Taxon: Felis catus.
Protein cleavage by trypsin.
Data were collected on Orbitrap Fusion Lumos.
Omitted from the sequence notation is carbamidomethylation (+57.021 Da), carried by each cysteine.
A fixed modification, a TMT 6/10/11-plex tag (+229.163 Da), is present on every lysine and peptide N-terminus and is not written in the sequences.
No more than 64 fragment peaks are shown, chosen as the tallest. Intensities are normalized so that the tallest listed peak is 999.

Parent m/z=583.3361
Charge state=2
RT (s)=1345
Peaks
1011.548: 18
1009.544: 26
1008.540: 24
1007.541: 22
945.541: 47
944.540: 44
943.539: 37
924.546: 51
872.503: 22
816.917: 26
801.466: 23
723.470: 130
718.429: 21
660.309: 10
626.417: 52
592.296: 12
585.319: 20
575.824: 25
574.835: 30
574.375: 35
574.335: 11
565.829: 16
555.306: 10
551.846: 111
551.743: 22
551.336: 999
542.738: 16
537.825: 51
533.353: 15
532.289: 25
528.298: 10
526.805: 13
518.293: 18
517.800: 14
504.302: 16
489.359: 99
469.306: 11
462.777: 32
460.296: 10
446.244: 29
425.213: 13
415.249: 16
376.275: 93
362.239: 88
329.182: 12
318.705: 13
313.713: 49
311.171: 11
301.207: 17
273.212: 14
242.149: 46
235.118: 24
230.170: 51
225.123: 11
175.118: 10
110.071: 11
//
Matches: {"AM[Oxidation]GSPTK": 0.90}
Calculated monoisotopic mass: 1164.6578 Da | Intensity explained: 48% | Bonds covered: 4 of 6 | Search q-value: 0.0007 | Measured neutral mass: 1164.658 Da | Order taken from the database: G3-S4, P5-T6
Explained peaks: whole tag (230.170), a1+ (273.212), b1+ (301.207), y1+ (376.275), y2-NH3+ (460.296), b4-CH4SO+ (528.298), prec-CH4SO++ (551.336), prec-H2O++ (574.335), y3+ (574.375), b4+ (592.296), y5+ (718.429), y6-CH4SO+ (801.466)